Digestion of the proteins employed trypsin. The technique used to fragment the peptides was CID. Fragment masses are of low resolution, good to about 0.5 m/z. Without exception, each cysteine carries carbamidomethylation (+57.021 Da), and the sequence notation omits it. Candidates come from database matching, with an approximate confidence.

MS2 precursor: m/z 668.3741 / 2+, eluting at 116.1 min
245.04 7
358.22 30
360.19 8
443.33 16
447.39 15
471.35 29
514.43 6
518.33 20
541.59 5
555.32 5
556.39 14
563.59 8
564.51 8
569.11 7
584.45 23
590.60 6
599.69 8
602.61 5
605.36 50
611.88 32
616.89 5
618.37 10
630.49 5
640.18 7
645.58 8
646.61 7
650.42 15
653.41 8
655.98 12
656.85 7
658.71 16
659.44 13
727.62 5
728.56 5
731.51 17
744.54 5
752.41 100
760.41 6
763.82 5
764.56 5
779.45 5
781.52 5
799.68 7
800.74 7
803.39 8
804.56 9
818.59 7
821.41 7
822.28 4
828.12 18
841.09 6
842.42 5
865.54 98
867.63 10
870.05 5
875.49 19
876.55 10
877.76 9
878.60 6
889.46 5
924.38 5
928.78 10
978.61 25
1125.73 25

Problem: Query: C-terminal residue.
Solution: Arginine, i.e. R.

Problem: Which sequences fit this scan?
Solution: LPFILFSASGGAR
Confidence: 0.99

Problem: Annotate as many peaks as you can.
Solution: b3 358.22; y4 360.19; a4 443.33; y5 447.39; b4 471.35; y6 518.33; a5 556.39; b5 584.45; y7 605.36; y12^2 611.88; prec-H2O^2 659.44; b6 731.51; y8 752.41; b7 818.59; y9 865.54; b8 889.46; y10 978.61; y11 1125.73

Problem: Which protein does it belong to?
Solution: Acetyl-coenzyme A carboxylase carboxyl transferase subunit beta (accD, A6QHN5), residues 157 to 169.

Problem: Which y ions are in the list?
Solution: y4, y5, y6, y7, y8, y9, y10, y11 and y12.

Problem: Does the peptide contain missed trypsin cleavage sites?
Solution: No site was missed.

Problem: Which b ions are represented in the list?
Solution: b3, b4, b5, b6, b7 and b8.